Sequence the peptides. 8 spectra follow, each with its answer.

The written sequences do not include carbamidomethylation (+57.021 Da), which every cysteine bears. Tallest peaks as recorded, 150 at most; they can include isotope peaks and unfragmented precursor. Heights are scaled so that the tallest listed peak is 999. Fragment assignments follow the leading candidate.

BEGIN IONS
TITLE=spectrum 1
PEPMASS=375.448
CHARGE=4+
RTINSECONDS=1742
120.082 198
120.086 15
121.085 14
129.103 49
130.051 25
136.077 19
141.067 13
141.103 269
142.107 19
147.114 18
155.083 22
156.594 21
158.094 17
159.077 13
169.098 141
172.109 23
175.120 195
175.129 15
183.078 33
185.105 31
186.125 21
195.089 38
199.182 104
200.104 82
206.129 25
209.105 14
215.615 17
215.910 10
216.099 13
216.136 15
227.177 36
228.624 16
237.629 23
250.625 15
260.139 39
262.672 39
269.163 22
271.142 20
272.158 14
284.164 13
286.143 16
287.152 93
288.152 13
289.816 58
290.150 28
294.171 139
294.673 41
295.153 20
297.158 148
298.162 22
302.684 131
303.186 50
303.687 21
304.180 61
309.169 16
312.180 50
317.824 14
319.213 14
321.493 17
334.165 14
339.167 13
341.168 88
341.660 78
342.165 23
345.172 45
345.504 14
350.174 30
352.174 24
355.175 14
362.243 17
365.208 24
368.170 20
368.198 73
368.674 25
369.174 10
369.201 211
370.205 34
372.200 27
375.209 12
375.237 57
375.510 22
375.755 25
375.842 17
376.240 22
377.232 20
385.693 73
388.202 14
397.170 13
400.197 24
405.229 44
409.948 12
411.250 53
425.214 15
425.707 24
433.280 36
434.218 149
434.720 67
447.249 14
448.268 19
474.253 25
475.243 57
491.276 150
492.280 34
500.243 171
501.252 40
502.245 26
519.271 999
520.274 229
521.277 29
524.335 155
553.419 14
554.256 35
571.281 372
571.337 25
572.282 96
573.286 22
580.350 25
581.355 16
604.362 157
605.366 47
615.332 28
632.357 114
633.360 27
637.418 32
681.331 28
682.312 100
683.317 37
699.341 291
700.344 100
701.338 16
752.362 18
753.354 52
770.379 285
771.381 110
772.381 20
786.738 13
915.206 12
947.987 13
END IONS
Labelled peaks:
120.082: F immonium
121.085: F immonium+i
141.103: int(PA-CO)
142.107: int(PA-CO)+i
156.594: y(2)^2
158.094: y(1)-NH3
169.098: int(PA)
172.109: int(AQ-CO)
175.120: y(1)
185.105: y(3)^2
195.089: int(GH)
200.104: int(AQ)
216.099: int(TN)
250.625: y(4)^2
260.139: b(4)^2
271.142: int(AQA)
286.143: y(5)^2
287.152: b(2)-NH3
288.152: b(2)-NH3+i
289.816: y(8)^3
290.150: y(8)^3+i
294.171: y(2)-H2O
295.153: y(2)-NH3
297.158: int(PAQ)
298.162: int(PAQ)+i
304.180: b(2)
312.180: y(2)
341.660: y(6)-NH3^2
342.165: y(6)-NH3^2+i
350.174: y(6)^2
352.174: y(3)-NH3
365.208: b(6)^2
368.198: int(PAQA)
369.201: y(3)
370.205: y(3)+i
372.200: int(RTN)
377.232: a(3)
385.693: y(7)^2
388.202: b(3)-NH3
397.170: int(AMGH)
405.229: b(3)
425.707: y(8)-NH3^2
434.218: y(8)^2
434.720: y(8)^2+i
491.276: a(4)
492.280: a(4)+i
500.243: y(4)
502.245: b(4)-NH3
519.271: b(4)
520.274: b(4)+i
521.277: b(4)+2i
554.256: y(5)-NH3
571.281: y(5)
572.282: y(5)+i
573.286: y(5)+2i
604.362: a(5)
605.366: a(5)+i
615.332: b(5)-NH3
632.357: b(5)
633.360: b(5)+i
682.312: y(6)-NH3
683.317: y(6)-NH3+i
699.341: y(6)
700.344: y(6)+i
753.354: y(7)-NH3
770.379: y(7)
771.381: y(7)+i
772.381: y(7)+2i
Top candidate: FRTNLPAQAMGHR
Match confidence: 99%
Competing matches: none
From protein: Large ribosomal subunit protein eL33 (LOC113493012, A0A7E5VE68)

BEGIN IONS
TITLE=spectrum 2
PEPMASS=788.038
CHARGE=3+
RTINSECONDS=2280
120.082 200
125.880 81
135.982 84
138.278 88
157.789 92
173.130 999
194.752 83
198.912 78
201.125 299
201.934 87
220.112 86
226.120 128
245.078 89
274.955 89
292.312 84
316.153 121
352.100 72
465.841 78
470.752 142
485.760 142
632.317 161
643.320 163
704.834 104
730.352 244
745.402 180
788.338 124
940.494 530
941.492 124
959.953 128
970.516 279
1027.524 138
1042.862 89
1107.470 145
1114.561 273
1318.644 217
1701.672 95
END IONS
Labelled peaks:
120.082: F immonium
173.130: a(2)
201.125: b(2)
245.078: int(DE)
316.153: b(3)
470.752: y(9)^2
643.320: y(6)
730.352: y(7)
940.494: y(9)
941.492: y(9)+i
1027.524: y(10)
1114.561: y(11)
1318.644: y(13)
Top candidate: SLDENGNSVQGFSSPLSGSSQHK
Match confidence: 90%
Competing matches: none

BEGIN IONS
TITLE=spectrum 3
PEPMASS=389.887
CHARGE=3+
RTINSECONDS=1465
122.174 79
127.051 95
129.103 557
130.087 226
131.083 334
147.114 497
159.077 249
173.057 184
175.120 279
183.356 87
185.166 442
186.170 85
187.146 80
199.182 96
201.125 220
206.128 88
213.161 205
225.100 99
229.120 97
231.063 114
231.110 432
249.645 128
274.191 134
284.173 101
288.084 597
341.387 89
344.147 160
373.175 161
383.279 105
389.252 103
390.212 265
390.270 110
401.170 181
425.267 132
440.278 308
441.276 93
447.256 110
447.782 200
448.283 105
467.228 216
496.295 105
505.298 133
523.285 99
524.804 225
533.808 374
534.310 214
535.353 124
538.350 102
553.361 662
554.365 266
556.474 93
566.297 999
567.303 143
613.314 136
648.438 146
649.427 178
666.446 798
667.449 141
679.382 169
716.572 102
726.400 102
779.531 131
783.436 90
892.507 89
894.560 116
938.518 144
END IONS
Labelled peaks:
129.103: y(1)-H2O
130.087: y(1)-NH3
131.083: a(2)
147.114: y(1)
159.077: b(2)
284.173: y(2)
288.084: int(GDD)
344.147: int(DDL)
383.279: int(LIR)
401.170: int(GDDL)
440.278: y(3)
447.782: y(7)^2
448.283: y(7)^2+i
496.295: y(8)-H2O^2
505.298: y(8)^2
524.804: y(9)-H2O^2
533.808: y(9)^2
534.310: y(9)^2+i
535.353: y(4)-H2O
553.361: y(4)
554.365: y(4)+i
666.446: y(5)
667.449: y(5)+i
779.531: y(6)
894.560: y(7)
Top candidate: TGDDLLIRHK
Match confidence: 99%
Competing matches: none
From protein: DnaJ homolog subfamily A member 2-like (LOC113501015, A0A7E5WAV9)

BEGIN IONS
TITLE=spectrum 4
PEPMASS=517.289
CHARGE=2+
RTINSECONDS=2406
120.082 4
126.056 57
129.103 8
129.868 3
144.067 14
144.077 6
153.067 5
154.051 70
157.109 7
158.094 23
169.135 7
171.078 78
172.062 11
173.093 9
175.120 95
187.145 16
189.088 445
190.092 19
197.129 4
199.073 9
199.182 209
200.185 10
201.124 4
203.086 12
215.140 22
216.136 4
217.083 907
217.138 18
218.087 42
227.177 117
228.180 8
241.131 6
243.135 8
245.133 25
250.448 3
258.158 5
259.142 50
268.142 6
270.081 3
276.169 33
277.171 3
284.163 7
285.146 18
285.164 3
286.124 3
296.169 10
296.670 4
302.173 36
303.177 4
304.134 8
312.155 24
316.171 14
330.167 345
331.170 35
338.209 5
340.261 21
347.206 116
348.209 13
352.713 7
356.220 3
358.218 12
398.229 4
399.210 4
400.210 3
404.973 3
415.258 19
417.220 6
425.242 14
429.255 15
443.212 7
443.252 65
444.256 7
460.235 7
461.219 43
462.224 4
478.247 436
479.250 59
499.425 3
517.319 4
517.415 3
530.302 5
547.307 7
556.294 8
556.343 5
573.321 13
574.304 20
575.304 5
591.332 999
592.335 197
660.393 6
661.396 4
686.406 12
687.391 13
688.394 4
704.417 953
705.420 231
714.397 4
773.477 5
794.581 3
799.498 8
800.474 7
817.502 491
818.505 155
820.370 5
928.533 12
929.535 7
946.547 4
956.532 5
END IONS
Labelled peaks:
157.109: y(1)-H2O
158.094: y(1)-NH3
173.093: int(AT)
175.120: y(1)
189.088: a(2)
190.092: a(2)+i
199.073: b(2)-H2O
199.182: int(II-CO)
200.185: int(II-CO)+i
203.086: int(MA)
215.140: int(EI-CO)
217.083: b(2)
217.138: int(IM-CO)
218.087: b(2)+i
227.177: int(II)
228.180: int(II)+i
243.135: int(EI)
245.133: int(IM)
258.158: y(2)-H2O
259.142: y(2)-NH3
276.169: y(2)
277.171: y(2)+i
286.124: int(MAT-H2O)
296.169: y(5)^2
296.670: y(5)^2+i
302.173: a(3)
303.177: a(3)+i
304.134: int(MAT)
312.155: b(3)-H2O
316.171: int(IMA)
330.167: b(3)
331.170: b(3)+i
338.209: int(EII-H2O)
340.261: int(III)
347.206: y(3)
348.209: y(3)+i
352.713: y(6)^2
356.220: int(EII)
358.218: int(IIM)
415.258: a(4)
417.220: int(IMAT)
425.242: b(4)-H2O
429.255: int(IIMA)
443.252: b(4)
444.256: b(4)+i
460.235: y(4)-H2O
461.219: y(4)-NH3
462.224: y(4)-NH3+i
478.247: y(4)
479.250: y(4)+i
556.343: b(5)
573.321: y(5)-H2O
574.304: y(5)-NH3
575.304: y(5)-NH3+i
591.332: y(5)
592.335: y(5)+i
686.406: y(6)-H2O
687.391: y(6)-NH3
688.394: y(6)-NH3+i
704.417: y(6)
705.420: y(6)+i
799.498: y(7)-H2O
800.474: y(7)-NH3
817.502: y(7)
818.505: y(7)+i
928.533: y(8)-H2O
929.535: y(8)-H2O+i
946.547: y(8)
Top candidate: SEIIIMATR
Match confidence: 99%
Competing matches: none

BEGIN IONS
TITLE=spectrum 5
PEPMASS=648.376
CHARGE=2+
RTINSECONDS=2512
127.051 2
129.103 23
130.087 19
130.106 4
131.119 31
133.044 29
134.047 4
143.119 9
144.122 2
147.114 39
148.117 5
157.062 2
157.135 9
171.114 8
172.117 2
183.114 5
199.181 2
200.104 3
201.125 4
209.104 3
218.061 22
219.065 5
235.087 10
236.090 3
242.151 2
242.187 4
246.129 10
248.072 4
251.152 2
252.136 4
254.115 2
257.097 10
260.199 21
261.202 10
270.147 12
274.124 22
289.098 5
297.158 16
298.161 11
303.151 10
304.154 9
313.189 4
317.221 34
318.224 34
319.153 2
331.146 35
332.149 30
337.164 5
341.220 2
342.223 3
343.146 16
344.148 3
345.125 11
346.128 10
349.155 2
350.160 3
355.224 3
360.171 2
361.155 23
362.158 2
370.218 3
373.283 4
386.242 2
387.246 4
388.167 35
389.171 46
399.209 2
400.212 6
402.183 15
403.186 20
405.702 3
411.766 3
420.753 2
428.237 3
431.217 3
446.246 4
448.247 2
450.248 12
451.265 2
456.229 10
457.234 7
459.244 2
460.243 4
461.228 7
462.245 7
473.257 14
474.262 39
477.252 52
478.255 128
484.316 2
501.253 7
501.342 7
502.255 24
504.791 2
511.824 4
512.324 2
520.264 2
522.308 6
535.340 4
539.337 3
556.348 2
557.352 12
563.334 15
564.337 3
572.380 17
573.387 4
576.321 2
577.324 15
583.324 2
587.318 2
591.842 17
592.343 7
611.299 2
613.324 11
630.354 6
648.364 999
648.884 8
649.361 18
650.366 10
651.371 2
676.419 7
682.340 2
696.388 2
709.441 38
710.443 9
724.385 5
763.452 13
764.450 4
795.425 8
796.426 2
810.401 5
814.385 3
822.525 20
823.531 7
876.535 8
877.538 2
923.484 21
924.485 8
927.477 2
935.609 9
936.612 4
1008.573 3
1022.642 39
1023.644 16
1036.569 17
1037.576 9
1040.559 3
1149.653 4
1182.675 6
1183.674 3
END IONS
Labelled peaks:
129.103: y(1)-H2O
130.087: y(1)-NH3
130.106: y(1)-H2O+i
133.044: C(cam) immonium
134.047: C(cam) immonium+i
147.114: y(1)
148.117: y(1)+i
242.187: y(2)-H2O
246.129: a(2)
260.199: y(2)
274.124: b(2)
313.189: int(AQL)
337.164: int(HAQ)
343.146: b(3)-H2O
344.148: b(3)-H2O+i
355.224: y(6)^2
361.155: b(3)
362.158: b(3)+i
373.283: y(3)
411.766: y(7)^2
450.248: int(IHAQ)
456.229: b(4)-H2O
462.245: b(8)^2
484.316: y(4)-NH3
501.342: y(4)
511.824: y(9)^2
512.324: y(9)^2+i
572.380: y(5)
573.387: y(5)+i
583.324: y(10)-NH3^2
591.842: y(10)^2
592.343: y(10)^2+i
696.388: a(6)
709.441: y(6)
710.443: y(6)+i
724.385: b(6)
795.425: b(7)
796.426: b(7)+i
822.525: y(7)
823.531: y(7)+i
923.484: b(8)
924.485: b(8)+i
935.609: y(8)
936.612: y(8)+i
1008.573: a(9)
1022.642: y(9)
1023.644: y(9)+i
1036.569: b(9)
1037.576: b(9)+i
1149.653: b(10)
1182.675: y(10)
1183.674: y(10)+i
Top candidate: LCSLIHAQLIK
Match confidence: 99%
Competing matches: none
From protein: (E3-independent) E2 ubiquitin-conjugating enzyme (LOC113508721, A0A7E5X590)

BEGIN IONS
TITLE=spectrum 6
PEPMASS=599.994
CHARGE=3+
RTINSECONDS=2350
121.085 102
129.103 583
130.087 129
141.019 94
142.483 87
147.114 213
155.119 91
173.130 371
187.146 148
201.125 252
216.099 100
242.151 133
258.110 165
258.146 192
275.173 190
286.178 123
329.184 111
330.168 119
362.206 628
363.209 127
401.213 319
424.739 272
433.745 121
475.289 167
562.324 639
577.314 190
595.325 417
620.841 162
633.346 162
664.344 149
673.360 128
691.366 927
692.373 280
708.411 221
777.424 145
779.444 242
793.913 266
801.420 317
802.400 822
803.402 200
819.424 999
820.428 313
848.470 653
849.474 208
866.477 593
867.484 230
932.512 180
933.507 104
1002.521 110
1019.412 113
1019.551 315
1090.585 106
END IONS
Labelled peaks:
129.103: y(1)-H2O
130.087: y(1)-NH3
147.114: y(1)
173.130: int(VT-CO)
201.125: int(VT)
216.099: int(SQ)
242.151: int(LQ)
258.110: int(QE)
258.146: y(2)-NH3
275.173: y(2)
286.178: int(TIA)
329.184: int(SLQ)
330.168: int(EVT)
362.206: y(3)
363.209: y(3)+i
401.213: y(7)-H2O^2
424.739: b(8)-H2O^2
433.745: b(8)^2
475.289: y(4)
562.324: y(5)
577.314: b(5)-H2O
595.325: b(5)
673.360: y(6)-H2O
691.366: y(6)
692.373: y(6)+i
708.411: b(6)
779.444: b(7)
801.420: y(7)-H2O
802.400: y(7)-NH3
803.402: y(7)-NH3+i
819.424: y(7)
820.428: y(7)+i
848.470: b(8)-H2O
849.474: b(8)-H2O+i
866.477: b(8)
867.484: b(8)+i
932.512: y(8)
1002.521: y(9)-NH3
1019.551: y(9)
1090.585: y(10)
Top candidate: KHEVTIASLQESLSQK
Match confidence: 99%
Competing matches: none
From protein: Transforming acidic coiled-coil-containing protein 2-like (LOC113498922, A0A7E5W2Z2)

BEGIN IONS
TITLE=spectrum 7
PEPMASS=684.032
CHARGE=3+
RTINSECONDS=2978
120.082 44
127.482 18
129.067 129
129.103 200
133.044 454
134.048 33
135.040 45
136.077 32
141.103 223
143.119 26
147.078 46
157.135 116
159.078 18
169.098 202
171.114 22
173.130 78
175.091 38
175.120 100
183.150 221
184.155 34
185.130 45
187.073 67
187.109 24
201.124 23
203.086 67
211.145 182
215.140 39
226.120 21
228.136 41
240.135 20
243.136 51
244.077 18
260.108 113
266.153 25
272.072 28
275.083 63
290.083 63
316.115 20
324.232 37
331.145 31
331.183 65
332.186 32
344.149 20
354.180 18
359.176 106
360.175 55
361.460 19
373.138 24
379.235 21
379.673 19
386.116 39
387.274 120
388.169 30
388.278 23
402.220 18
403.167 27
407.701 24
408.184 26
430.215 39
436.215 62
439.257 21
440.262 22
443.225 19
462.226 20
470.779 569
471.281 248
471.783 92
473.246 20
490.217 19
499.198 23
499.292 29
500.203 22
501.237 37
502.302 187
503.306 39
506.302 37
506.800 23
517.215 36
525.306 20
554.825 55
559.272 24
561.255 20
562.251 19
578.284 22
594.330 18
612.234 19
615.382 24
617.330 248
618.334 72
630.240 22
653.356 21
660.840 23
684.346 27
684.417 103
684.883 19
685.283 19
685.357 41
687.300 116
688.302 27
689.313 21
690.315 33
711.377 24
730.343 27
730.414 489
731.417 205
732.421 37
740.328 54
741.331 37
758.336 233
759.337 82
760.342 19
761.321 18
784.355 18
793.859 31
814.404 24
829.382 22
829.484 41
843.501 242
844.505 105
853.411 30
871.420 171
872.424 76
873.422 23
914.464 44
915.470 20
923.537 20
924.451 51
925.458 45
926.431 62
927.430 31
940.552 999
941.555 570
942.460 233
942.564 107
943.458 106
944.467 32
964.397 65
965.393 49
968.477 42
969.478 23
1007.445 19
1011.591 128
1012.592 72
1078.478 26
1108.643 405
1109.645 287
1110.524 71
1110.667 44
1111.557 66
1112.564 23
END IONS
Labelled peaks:
129.067: int(GA)
141.103: int(AP-CO)
157.135: a(2)
159.078: int(GE-CO)
169.098: int(AP)
175.120: y(1)
183.150: int(PL-CO)
184.155: int(PL-CO)+i
185.130: b(2)
187.073: int(GE)
211.145: int(PL)
226.120: int(GAP)
240.135: int(APA)
266.153: int(PAP)
316.115: int(EGE)
324.232: int(PLL)
344.149: int(LDD)
373.138: int(GEGE)
379.235: int(PAPL)
387.274: y(3)
388.278: y(3)+i
407.701: b(8)^2
436.215: b(9)^2
439.257: int(PLLD)
470.779: y(8)^2
471.281: y(8)^2+i
471.783: y(8)^2+2i
499.292: b(5)
502.302: y(4)
503.306: y(4)+i
506.302: y(9)^2
506.800: y(9)^2+i
554.825: y(10)^2
617.330: y(5)
618.334: y(5)+i
653.356: int(PLLDDV)
730.414: y(6)
731.417: y(6)+i
732.421: y(6)+2i
814.404: b(8)
843.501: y(7)
844.505: y(7)+i
853.411: b(9)-H2O
871.420: b(9)
872.424: b(9)+i
873.422: b(9)+2i
914.464: a(10)
915.470: a(10)+i
924.451: b(10)-H2O
925.458: b(10)-H2O+i
940.552: y(8)
941.555: y(8)+i
942.460: b(10)
942.564: y(8)+2i
943.458: b(10)+i
944.467: b(10)+2i
1011.591: y(9)
1012.592: y(9)+i
1108.643: y(10)
1109.645: y(10)+i
Top candidate: AIKGEGEEGAPAPLLDDVIR
Match confidence: 99%
Competing matches: none
From protein: E3 ubiquitin protein ligase (LOC113491748, A0A7E5V8V6)

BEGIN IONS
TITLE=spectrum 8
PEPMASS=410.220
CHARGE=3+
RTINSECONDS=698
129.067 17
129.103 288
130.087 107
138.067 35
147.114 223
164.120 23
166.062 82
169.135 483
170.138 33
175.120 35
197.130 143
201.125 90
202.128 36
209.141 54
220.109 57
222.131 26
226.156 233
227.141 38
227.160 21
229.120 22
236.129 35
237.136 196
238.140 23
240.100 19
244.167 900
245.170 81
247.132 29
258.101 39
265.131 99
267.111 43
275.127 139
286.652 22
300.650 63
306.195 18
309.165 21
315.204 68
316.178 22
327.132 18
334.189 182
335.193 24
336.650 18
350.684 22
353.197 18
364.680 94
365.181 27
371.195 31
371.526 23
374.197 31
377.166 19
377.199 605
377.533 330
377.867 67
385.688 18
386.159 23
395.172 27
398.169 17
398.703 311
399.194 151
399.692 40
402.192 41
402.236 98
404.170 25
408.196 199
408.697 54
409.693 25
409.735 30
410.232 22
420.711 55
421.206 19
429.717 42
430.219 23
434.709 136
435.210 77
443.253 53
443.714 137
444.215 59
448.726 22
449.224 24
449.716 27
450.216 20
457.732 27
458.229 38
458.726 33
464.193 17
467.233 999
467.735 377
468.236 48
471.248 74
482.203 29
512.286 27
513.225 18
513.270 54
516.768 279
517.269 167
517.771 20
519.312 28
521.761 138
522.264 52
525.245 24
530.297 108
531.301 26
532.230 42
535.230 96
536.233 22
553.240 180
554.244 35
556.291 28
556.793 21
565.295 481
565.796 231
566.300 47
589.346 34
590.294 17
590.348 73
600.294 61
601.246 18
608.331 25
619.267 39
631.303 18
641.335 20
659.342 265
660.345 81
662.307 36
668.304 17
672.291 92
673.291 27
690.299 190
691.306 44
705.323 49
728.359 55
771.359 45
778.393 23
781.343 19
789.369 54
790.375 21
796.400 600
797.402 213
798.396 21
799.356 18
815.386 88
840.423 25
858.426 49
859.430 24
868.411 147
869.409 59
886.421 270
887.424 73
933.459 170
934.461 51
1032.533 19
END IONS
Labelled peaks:
129.103: y(1)-H2O
130.087: y(1)-NH3
147.114: y(1)
169.135: a(2)
170.138: a(2)+i
197.130: b(2)
209.141: int(VH-CO)
226.156: y(2)-H2O
227.141: y(2)-NH3
227.160: y(2)-H2O+i
237.136: int(VH)
238.140: int(VH)+i
244.167: y(2)
245.170: y(2)+i
247.132: int(HH-CO)
267.111: int(HE)
275.127: int(HH)
315.204: y(3)
334.189: int(PVH)
335.193: int(PVH)+i
374.197: int(VHH)
377.199: y(10)^3
377.533: y(10)^3+i
377.867: y(10)^3+2i
386.159: int(HHE-H2O)
395.172: int(HEQ)
398.703: y(7)^2
402.236: y(4)
404.170: int(HHE)
448.726: b(8)-H2O^2
449.224: b(8)-H2O^2+i
457.732: b(8)^2
458.229: y(8)-H2O^2
467.233: y(8)^2
467.735: y(8)^2+i
468.236: y(8)^2+2i
471.248: int(PVHH)
482.203: int(HEQS)
512.286: y(5)-H2O
513.270: y(5)-NH3
516.768: y(9)^2
517.269: y(9)^2+i
517.771: y(9)^2+2i
530.297: y(5)
531.301: y(5)+i
532.230: int(HHEQ)
556.291: y(10)-H2O^2
556.793: y(10)-H2O^2+i
565.295: y(10)^2
565.796: y(10)^2+i
566.300: y(10)^2+2i
600.294: int(PVHHE)
641.335: y(6)-H2O
659.342: y(6)
660.345: y(6)+i
778.393: y(7)-H2O
796.400: y(7)
797.402: y(7)+i
933.459: y(8)
934.461: y(8)+i
1032.533: y(9)
Top candidate: VPVHHEQSAPK
Match confidence: 99%
Competing matches: none
From protein: BAG domain-containing protein Samui isoform X1 (LOC113494748, A0A7E5VL35)

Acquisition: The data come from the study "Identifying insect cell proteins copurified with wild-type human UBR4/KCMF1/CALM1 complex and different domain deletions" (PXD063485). Sample: Trichoplusia ni. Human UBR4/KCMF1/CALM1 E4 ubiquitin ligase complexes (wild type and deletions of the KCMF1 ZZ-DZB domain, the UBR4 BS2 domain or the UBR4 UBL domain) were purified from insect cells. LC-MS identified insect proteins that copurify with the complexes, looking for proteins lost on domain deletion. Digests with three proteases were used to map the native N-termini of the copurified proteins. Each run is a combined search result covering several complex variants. Conditions of this sample: strain: High Five cells; material: purified recombinant human UBR4/KCMF1/CALM1 complex with copurified insect proteins; extract: HisTrap affinity and size-exclusion purification. The peptides result from digestion with trypsin. Fragmentation was carried out by HCD, with Orbitrap Exploris 480 as the instrument.